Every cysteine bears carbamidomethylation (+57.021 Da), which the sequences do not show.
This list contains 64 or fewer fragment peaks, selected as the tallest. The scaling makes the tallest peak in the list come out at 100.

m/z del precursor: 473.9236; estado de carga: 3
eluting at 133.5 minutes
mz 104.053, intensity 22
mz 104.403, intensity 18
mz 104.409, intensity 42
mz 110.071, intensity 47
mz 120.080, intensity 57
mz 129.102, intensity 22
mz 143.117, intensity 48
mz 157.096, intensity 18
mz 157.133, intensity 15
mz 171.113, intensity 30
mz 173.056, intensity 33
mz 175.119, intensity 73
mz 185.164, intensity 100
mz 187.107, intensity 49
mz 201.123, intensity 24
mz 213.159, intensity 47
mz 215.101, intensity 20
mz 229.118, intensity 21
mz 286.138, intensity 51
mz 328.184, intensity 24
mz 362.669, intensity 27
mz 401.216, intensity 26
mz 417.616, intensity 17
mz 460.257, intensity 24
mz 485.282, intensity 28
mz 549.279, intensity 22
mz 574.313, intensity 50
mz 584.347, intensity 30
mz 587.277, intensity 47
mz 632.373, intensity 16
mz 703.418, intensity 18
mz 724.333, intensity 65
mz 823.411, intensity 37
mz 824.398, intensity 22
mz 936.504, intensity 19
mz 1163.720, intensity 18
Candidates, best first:
  VGLDVLVHGEPER (confidence 99%)
Mods: none
Chemical formula: C62H102N18O20
Precursor error: -2.0 ppm
Matched intensity: 37%
Organism: Bordetella bronchiseptica
Neutral mass: 1418.749 Da
Residues the ladder does not order: V1-G2, L3-V5, G9-E10, P11-E12
Explained peaks: 175.119 (y1+), 401.216 (y3+), 587.277 (y5+), 724.333 (y6+), 362.669 (y6++), 823.411 (y7+), 936.504 (y8+), 157.096 (b2+), 129.102 (a2+), 286.138 (internal GLD), 328.184 (internal LDV), 110.071 (Imm-H)

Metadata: The sample was sourced from Bordetella bronchiseptica. Recorded for this sample: material: cells; medium: Stainer-Scholte medium. Protease used: trypsin. The peptides were measured on Q Exactive.